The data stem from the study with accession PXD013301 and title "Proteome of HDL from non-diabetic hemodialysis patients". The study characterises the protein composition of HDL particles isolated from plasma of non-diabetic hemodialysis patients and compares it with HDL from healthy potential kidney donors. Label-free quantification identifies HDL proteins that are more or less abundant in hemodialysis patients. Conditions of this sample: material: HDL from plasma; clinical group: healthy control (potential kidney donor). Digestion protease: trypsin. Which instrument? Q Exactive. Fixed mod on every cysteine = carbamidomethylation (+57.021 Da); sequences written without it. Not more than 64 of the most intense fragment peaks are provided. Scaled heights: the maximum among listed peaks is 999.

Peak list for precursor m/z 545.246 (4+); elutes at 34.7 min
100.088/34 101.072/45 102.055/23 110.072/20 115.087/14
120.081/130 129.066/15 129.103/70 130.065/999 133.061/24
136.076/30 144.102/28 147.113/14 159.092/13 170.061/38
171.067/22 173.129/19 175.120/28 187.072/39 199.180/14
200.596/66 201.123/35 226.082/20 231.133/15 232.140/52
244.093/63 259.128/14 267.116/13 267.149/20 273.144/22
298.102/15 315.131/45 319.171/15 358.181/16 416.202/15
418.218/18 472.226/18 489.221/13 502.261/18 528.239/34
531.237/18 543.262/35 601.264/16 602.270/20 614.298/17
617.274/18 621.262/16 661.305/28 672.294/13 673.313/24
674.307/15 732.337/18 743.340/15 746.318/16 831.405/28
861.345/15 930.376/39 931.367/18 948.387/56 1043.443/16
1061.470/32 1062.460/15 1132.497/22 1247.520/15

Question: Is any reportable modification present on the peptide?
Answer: No, none to report.

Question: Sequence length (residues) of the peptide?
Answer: The peptide has 20 residues.

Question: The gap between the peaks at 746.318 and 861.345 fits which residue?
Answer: Observed difference: 115.027. Matching residue: aspartate (D). Residue mass: 115.027.

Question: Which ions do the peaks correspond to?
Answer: 175.120 -> y(1) +R; 232.140 -> y(2) +G; 418.218 -> y(3) +W; 661.305 -> y(5) +NE; 732.337 -> y(6) +A; 489.221 -> b(4); 617.274 -> b(6) +GA; 746.318 -> b(7) +E; 861.345 -> b(8) +D; 948.387 -> b(9) +S; 1061.470 -> b(10) +L; 531.237 -> b(10)^2; 1132.497 -> b(11) +A; 1247.520 -> b(12) +D; 528.239 -> b(5)-H2O; 930.376 -> b(9)-H2O; 1043.443 -> b(10)-H2O; 267.149 -> a(2); 315.131 -> internal ADQ; 101.072 -> Q immonium; 102.055 -> E immonium; 110.072 -> H immonium; 120.081 -> F immonium; 159.092 -> W immonium

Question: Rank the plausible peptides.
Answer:
#1 FFGHGAEDSLADQAANEWGR (0.99)